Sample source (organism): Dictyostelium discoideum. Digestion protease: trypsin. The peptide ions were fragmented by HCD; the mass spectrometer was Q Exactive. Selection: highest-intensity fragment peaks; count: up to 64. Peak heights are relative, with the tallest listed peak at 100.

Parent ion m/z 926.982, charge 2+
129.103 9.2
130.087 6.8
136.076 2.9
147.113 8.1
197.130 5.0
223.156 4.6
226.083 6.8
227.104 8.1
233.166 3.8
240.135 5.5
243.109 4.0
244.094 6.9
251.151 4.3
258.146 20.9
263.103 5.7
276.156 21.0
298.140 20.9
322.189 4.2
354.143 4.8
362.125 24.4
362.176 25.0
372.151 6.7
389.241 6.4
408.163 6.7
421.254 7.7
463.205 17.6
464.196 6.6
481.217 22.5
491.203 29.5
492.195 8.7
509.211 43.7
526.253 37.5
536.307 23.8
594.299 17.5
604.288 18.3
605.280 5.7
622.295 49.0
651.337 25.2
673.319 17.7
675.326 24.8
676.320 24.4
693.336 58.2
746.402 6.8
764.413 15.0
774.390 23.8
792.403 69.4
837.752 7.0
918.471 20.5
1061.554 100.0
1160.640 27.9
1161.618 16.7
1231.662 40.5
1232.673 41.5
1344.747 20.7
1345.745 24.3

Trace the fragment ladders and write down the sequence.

Precursor neutral mass is 1851.949 Da (m/z 926.982, charge state 2+).

y ions in order from the C-terminus, measured from water plus a proton (19.018):
y1 147.113: +128.095 = K
y2 276.156: +129.043 = E
y3 389.241: +113.085 = L/I
y4 536.307: +147.066 = F
y5 651.337: +115.030 = D
y6 764.413: +113.076 = L/I
y ion 1061.554: +297.141 = residues not identified by this step
y ion 1231.662: +170.108 = a gap consistent with A + V, or G + L/I
y ion 1344.747: +113.085 = L/I
Step from the final y ion to the whole peptide (MH+): 508.21 = residues not identified by this step

b series, N-terminal end first, starting from the mass of a proton (1.007):
b2 244.094: +243.087 = a gap consistent with D + Q, or E + N, or G + W
b3 372.151: +128.057 = Q
b4 509.211: +137.060 = H
b5 622.295: +113.084 = L/I
b6 693.336: +71.041 = A
b7 792.403: +99.067 = V

These steps get as far as [gap 243.087]QHLAV[gap 297.141]LDFLEK, leaving the gaps open. L stands for leucine or isoleucine, which have the same mass.

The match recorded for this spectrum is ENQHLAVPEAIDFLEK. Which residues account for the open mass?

243.087: EN, 243.086 by calculation
297.141: PEA, 297.132 by calculation
Peptide mass: 1851.937 Da (calculated).

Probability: 0.99
Ion assignments: y_1-H2O = 129.103; y_1-NH3 = 130.087; y_1 = 147.113; int(VP) = 197.130; int(HL-CO) = 223.156; b_2-H2O = 226.083; int(PE) = 227.104; int(NQ) = 243.109; b_2 = 244.094; int(HL) = 251.151; y_2-H2O = 258.146; int(DF) = 263.103; y_2 = 276.156; int(PEA) = 298.140; int(HLA) = 322.189; b_3-H2O = 354.143; b_3 = 372.151; y_3 = 389.241; int(HLAV) = 421.254; a_4 = 481.217; b_4-H2O = 491.203; b_4 = 509.211; int(PEAID) = 526.253; y_4 = 536.307; a_5 = 594.299; b_5-H2O = 604.288; b_5 = 622.295; y_5 = 651.337; int(PEAIDF) = 673.319; b_6-H2O = 675.326; b_6 = 693.336; y_6-H2O = 746.402; y_6 = 764.413; b_7-H2O = 774.390; b_7 = 792.403; parent-NH3++ = 918.471; y_9 = 1061.554; y_11 = 1231.662; y_11 isotope = 1232.673; y_12 = 1344.747; y_12 isotope = 1345.745